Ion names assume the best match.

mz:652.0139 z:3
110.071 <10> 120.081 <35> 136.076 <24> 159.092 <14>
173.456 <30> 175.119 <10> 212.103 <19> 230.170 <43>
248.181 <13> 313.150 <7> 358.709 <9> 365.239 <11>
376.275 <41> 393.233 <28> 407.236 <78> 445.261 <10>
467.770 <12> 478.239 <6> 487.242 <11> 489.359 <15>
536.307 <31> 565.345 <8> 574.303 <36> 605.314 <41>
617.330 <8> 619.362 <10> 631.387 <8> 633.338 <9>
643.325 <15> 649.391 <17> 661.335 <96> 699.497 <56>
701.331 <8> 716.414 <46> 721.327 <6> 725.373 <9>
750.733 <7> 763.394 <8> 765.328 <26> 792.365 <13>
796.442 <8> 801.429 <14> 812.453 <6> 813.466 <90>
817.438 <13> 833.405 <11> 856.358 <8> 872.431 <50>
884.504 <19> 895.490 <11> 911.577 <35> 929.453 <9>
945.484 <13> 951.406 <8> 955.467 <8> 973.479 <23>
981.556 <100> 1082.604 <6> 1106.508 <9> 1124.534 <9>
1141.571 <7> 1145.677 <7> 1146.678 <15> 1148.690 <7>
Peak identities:
y1 +R	175.12
y5	619.36
y6 +P	716.41
y6^2	358.71
y7 +P	813.47
y7^2	407.24
y8 +A	884.50
y9 +P	981.56
y10 +T	1082.60
b2 +(+229.16)-SQ	445.26
b3 +E	574.30
b4 +S	661.34
b6 +PN	872.43
b7 +T	973.48
b9 +PA	1141.57
y7-17	796.44
b4-18	643.33
b7-18	955.47
b9-17	1124.53
a4	633.34
a7	945.48
PN internal	212.10
PNT internal	313.15
whole tag	230.17
Candidate peptides: {"(+229.16)-SQESPNTPAPPLSMLR": "99%"}
Calculated monoisotopic mass: 1953.0193 Da
Explained intensity: 53%
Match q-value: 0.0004
Source protein: UBX domain-containing protein 11 (UBXN11, Q5T124)
Location: 385-400

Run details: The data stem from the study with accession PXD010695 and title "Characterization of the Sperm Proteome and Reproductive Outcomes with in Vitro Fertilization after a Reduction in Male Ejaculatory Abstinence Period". This sample is of Homo sapiens origin. Sample details: material: sperm from semen; clinical group: normal. The protease used was trypsin. Acquired on Orbitrap Fusion with HCD.